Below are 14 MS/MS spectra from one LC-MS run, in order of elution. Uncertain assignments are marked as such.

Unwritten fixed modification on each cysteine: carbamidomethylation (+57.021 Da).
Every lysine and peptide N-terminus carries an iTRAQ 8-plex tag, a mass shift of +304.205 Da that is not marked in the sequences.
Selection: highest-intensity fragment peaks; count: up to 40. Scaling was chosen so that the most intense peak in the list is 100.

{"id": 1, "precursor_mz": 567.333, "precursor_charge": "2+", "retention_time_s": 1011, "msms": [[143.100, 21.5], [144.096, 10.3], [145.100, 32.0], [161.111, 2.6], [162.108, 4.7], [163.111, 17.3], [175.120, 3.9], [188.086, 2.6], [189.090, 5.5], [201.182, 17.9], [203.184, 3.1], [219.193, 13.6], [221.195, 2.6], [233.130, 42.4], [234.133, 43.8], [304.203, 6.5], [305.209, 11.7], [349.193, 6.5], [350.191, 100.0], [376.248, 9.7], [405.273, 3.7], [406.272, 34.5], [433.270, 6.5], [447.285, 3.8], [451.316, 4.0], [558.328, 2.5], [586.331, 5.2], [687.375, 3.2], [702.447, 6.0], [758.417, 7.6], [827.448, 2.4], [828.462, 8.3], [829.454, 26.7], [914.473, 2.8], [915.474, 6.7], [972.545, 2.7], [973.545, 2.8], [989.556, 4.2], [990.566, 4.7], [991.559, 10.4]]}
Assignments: 175.120 -> y1+, 305.209 -> whole tag, 376.248 -> b1+, 447.285 -> b2+, 558.328 -> parent-H2O++, 586.331 -> y6+, 687.375 -> y7+, 758.417 -> y8+
Sequences that fit:
1. AATPVASGR, fairly confident
Explained intensity: 9%
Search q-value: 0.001

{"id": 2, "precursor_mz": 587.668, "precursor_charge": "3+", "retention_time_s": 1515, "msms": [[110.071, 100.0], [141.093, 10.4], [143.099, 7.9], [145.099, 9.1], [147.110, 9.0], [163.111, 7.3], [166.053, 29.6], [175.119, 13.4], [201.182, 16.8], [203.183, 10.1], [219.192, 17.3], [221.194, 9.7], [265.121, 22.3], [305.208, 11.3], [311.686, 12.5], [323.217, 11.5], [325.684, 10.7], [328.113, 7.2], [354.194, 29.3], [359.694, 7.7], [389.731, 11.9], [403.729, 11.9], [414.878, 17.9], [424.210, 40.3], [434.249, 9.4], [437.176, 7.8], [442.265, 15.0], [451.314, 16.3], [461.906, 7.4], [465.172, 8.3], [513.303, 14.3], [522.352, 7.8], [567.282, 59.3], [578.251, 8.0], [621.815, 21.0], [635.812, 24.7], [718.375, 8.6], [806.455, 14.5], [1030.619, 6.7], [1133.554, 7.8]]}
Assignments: 110.071 -> imm. H, 359.694 -> b3++, 451.314 -> y1+, 513.303 -> y7-H2O++, 522.352 -> y2+, 718.375 -> b3+
Sequences that fit:
1. FHEIHDGVAK, fairly confident
Explained intensity: 23%
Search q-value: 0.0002

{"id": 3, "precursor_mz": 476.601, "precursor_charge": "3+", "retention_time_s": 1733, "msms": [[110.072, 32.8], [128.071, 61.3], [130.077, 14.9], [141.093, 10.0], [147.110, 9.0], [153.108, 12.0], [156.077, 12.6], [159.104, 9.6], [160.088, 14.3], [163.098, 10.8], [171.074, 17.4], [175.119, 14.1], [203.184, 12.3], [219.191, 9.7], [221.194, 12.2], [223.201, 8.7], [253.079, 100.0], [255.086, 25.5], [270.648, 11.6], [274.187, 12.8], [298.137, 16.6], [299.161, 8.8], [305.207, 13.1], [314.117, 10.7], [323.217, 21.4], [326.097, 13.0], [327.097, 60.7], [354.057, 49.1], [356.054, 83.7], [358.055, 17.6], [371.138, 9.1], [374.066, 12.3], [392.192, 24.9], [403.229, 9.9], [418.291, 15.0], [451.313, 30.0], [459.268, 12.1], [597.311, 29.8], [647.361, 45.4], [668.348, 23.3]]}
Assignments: 110.072 -> imm. H, 175.119 -> y1+, 270.648 -> y4++, 274.187 -> y2+, 299.161 -> y5++, 403.229 -> y3+, 418.291 -> b1+, 597.311 -> y5+, 647.361 -> b4+, 668.348 -> y6+
Sequences that fit:
1. LGGDLAGHEVR, confident
Explained intensity: 22%
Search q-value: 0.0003

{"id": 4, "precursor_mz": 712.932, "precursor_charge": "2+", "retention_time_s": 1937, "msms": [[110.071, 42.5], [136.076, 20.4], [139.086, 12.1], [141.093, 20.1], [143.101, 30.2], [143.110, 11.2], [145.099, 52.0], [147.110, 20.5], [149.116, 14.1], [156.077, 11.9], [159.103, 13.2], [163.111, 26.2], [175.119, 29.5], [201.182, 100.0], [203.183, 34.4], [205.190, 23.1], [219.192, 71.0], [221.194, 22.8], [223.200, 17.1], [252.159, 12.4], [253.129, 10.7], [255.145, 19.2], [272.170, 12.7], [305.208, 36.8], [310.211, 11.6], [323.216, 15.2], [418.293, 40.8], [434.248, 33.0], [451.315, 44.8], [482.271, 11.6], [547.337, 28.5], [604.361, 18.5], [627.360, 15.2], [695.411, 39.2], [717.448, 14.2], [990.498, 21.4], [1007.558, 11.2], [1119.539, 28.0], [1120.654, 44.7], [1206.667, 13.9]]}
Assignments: 305.208 -> whole tag, 418.293 -> b1+, 451.315 -> y1+, 547.337 -> b2+, 604.361 -> b3+, 717.448 -> b4+, 1007.558 -> y6+
Sequences that fit:
1. LEGIQEK, fairly confident
Explained intensity: 18%
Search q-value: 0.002

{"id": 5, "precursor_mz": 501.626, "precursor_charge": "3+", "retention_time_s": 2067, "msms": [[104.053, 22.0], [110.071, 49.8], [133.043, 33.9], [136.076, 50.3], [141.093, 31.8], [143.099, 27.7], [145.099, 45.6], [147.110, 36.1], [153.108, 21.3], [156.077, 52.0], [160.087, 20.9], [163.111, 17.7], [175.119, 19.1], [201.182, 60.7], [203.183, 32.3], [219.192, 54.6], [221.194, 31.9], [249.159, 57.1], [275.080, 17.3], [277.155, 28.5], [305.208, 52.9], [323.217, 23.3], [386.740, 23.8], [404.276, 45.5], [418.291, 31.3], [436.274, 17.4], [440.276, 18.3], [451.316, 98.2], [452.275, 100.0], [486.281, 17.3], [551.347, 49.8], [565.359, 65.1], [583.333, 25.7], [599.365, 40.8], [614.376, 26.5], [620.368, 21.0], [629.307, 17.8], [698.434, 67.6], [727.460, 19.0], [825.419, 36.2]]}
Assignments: 133.043 -> imm. C(cam), 451.316 -> y1+, 452.275 -> b1+, 551.347 -> b2+, 565.359 -> y2+, 825.419 -> b4+
Sequences that fit:
1. FVCNINK, confident
Explained intensity: 25%
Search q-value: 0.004

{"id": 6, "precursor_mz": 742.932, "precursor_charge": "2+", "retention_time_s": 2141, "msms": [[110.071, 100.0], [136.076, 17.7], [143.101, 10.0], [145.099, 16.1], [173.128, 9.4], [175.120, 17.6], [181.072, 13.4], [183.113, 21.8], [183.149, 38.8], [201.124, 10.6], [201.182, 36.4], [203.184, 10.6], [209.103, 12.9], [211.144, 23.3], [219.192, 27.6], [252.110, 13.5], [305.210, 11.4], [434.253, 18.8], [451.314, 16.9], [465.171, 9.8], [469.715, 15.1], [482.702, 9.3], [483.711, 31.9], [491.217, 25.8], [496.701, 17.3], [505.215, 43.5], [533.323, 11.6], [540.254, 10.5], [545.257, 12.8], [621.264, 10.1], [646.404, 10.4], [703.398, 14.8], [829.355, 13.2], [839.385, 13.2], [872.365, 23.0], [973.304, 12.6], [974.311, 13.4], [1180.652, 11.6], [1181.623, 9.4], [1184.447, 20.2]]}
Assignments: 305.210 -> whole tag, 434.253 -> b1+, 451.314 -> y1+, 533.323 -> b2+, 646.404 -> b3+
Sequences that fit:
1. EVLLDCK, fairly confident
Explained intensity: 9%
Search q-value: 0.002

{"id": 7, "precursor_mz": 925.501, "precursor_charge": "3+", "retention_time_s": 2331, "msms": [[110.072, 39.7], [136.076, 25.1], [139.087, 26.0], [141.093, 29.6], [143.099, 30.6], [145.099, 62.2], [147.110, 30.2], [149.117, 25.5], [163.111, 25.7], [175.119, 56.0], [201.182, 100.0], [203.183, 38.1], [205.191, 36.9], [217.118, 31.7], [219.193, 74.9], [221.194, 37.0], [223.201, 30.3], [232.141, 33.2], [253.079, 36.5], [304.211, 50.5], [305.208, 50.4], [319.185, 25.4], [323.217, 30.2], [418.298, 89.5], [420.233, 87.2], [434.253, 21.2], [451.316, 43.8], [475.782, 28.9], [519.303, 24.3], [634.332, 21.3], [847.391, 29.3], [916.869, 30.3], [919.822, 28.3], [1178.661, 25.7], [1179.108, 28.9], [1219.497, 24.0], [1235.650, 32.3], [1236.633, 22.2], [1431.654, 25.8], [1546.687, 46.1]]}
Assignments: 110.072 -> imm. H, 304.211 -> y2++, 418.298 -> b1+, 451.316 -> y1+, 475.782 -> y5++, 919.822 -> parent-NH3+++, 1178.661 -> y7+, 1179.108 -> y17++
Sequences that fit:
1. IHEQVQENNSIIDDLDRK, fairly confident
Explained intensity: 22%
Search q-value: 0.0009

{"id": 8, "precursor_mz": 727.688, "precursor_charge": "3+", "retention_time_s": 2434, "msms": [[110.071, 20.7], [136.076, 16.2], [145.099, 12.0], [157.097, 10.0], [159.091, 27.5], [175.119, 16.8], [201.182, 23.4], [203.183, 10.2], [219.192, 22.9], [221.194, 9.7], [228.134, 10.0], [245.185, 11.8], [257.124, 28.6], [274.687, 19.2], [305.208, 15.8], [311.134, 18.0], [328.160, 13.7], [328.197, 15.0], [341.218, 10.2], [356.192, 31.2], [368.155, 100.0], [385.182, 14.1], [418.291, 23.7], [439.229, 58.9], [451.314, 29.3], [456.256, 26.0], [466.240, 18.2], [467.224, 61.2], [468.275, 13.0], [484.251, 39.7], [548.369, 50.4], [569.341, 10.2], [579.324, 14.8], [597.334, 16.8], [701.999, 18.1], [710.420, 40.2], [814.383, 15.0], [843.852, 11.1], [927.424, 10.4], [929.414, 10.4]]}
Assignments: 136.076 -> imm. Y, 159.091 -> imm. W, 274.687 -> y2++, 451.314 -> y1+, 468.275 -> b1+, 548.369 -> y2+, 927.424 -> b5+
Sequences that fit:
1. YCQGNFEEWDPK, fairly confident
Explained intensity: 18%
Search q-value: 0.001

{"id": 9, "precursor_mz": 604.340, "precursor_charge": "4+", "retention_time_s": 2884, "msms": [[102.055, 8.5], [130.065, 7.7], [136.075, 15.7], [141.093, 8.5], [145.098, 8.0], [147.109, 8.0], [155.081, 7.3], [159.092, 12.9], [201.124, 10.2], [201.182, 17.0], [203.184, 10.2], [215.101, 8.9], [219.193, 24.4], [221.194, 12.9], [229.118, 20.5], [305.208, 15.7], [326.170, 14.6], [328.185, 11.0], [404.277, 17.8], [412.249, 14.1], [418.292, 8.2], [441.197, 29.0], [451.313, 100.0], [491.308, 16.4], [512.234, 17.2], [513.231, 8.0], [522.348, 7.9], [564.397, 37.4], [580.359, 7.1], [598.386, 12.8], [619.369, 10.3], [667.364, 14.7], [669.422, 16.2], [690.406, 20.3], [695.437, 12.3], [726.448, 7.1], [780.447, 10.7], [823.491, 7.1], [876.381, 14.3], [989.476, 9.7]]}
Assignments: 102.055 -> imm. E, 328.185 -> internal-LVD, 404.277 -> b1+, 451.313 -> y1+, 598.386 -> y2+, 619.369 -> b4+, 669.422 -> y3+, 690.406 -> b5+
Sequences that fit:
1. VTGGALEDSQLVDGVAFK, fairly confident
Explained intensity: 32%
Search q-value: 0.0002

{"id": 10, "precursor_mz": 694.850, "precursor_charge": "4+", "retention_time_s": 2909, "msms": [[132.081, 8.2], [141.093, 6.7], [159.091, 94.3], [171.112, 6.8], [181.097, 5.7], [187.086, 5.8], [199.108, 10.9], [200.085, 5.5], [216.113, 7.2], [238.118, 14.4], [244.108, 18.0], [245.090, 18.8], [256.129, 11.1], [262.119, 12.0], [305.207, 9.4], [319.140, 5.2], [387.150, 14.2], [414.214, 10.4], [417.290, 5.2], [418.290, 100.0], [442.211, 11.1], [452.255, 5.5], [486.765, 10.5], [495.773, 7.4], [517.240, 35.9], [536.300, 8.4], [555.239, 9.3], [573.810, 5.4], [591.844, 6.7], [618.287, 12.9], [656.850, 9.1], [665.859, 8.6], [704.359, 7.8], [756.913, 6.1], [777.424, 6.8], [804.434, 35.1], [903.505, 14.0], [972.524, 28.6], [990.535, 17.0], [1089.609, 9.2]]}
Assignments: 591.844 -> b5++, 704.359 -> y6+, 777.424 -> b8++, 804.434 -> b9-NH3++
Sequences that fit:
1. KMNEAIEEAETSMGETEIR, tentative

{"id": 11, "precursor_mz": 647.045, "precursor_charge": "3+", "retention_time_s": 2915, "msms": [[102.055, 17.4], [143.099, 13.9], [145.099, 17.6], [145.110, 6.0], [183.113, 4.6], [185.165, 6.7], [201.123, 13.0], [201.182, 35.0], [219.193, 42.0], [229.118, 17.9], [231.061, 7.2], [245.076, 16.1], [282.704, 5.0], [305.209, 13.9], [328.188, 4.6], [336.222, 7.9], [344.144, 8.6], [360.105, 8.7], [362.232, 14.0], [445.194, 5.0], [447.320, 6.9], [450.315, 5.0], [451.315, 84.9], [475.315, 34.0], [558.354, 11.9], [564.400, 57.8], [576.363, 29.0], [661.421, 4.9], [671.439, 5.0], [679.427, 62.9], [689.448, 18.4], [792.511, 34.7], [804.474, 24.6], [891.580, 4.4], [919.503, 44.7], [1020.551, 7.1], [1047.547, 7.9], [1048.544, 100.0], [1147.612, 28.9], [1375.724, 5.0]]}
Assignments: 102.055 -> imm. E, 201.123 -> internal-LD-CO, 229.118 -> internal-LD, 231.061 -> internal-DD, 245.076 -> internal-DE, 282.704 -> y2++, 328.188 -> internal-VID, 344.144 -> internal-LDD, 360.105 -> internal-DDE, 362.232 -> b1+, 445.194 -> internal-TLDD, 447.320 -> a2+, 451.315 -> y1+, 475.315 -> b2+, 558.354 -> b3-H2O+, 564.400 -> y2+, 576.363 -> b3+, 661.421 -> y3-H2O+, 671.439 -> b4-H2O+, 679.427 -> y3+, 689.448 -> b4+, 792.511 -> y4+, 804.474 -> b5+, 891.580 -> y5+, 919.503 -> b6+, 1020.551 -> a7+, 1048.544 -> b7+, 1147.612 -> b8+, 1375.724 -> b10+
Sequences that fit:
1. GLTLDDEVIDLK, confident
Explained intensity: 81%
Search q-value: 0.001

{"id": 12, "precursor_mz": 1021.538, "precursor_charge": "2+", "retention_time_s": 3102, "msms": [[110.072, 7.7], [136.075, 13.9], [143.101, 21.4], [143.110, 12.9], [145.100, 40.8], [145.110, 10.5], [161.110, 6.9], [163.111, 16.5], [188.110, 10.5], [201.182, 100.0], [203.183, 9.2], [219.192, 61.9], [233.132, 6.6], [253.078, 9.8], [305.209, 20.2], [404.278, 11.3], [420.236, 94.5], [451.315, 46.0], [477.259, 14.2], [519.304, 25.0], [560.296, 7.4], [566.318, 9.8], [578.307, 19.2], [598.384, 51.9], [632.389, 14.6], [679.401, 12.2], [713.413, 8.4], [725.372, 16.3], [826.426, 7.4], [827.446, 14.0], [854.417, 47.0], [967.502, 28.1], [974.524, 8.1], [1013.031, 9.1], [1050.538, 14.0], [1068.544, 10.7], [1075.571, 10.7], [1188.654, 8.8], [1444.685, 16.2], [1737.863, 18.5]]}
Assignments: 305.209 -> whole tag, 420.236 -> b1+, 451.315 -> y1+, 477.259 -> b2+, 560.296 -> b3-H2O+, 578.307 -> b3+, 598.384 -> y2+, 713.413 -> y3+, 725.372 -> b4+, 826.426 -> a5+, 827.446 -> y4+, 854.417 -> b5+, 967.502 -> b6+, 974.524 -> y5+, 1013.031 -> parent-NH3++, 1050.538 -> b7-H2O+, 1068.544 -> b7+, 1075.571 -> y6+, 1188.654 -> y7+, 1444.685 -> b10+
Sequences that fit:
1. DGTFELTFNDFK, confident
Explained intensity: 52%
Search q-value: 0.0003

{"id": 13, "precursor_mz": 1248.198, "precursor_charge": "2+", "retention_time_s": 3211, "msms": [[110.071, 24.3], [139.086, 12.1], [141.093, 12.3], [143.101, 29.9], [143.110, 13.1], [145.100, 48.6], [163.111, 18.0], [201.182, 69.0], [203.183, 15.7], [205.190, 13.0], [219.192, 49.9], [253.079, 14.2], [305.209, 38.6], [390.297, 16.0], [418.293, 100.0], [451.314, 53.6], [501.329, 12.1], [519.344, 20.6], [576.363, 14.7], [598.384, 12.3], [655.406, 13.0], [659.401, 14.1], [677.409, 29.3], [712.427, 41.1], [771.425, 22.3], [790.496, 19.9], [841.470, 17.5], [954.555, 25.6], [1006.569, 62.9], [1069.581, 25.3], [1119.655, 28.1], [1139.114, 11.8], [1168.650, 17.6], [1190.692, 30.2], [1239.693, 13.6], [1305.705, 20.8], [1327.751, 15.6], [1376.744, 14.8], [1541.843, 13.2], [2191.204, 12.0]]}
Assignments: 110.071 -> imm. H, 390.297 -> a1+, 418.293 -> b1+, 451.314 -> y1+, 501.329 -> b2-H2O+, 519.344 -> b2+, 576.363 -> b3+, 598.384 -> y2+, 655.406 -> y3+, 659.401 -> b4-H2O+, 677.409 -> b4+, 712.427 -> y4+, 771.425 -> b12++, 790.496 -> b5+, 841.470 -> y5+, 954.555 -> y6+, 1006.569 -> b7+, 1069.581 -> y7+, 1119.655 -> b8+, 1168.650 -> y8+, 1190.692 -> b9+, 1239.693 -> parent-NH3++, 1305.705 -> y9+, 1327.751 -> b10+, 1376.744 -> y10+, 1541.843 -> b12+
Sequences that fit:
1. LTGTITDIAHVDIEGGFK, confident
Explained intensity: 65%
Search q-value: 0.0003

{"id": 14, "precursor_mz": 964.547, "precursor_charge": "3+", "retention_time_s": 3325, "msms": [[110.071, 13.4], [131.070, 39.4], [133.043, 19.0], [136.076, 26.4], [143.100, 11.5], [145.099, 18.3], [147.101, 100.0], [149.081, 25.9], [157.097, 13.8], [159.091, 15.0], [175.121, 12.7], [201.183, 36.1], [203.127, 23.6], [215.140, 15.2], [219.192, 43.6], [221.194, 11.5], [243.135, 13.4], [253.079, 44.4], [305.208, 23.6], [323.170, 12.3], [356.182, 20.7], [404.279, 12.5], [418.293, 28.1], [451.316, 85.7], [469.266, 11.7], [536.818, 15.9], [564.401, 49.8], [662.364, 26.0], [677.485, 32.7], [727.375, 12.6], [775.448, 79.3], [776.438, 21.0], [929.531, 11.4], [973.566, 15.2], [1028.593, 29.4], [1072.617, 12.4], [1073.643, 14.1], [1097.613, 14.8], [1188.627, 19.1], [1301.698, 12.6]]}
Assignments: 133.043 -> imm. C(cam), 404.279 -> b1+, 451.316 -> y1+, 564.401 -> y2+, 662.364 -> b3+, 677.485 -> y3+, 775.448 -> b4+, 1028.593 -> b7+, 1188.627 -> b8+, 1301.698 -> b9+
Sequences that fit:
1. VEELPGVCIITLENEDVIIK, confident
Explained intensity: 35%
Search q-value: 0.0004

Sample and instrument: The sample was sourced from Penaeus vannamei. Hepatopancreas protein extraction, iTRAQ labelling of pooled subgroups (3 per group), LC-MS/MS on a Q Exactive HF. The sample: material: hepatopancreas; treatment: white spot syndrome virus infection; time: 12 h post infection. Enzymatic digestion was performed using trypsin. The instrument was Q Exactive HF.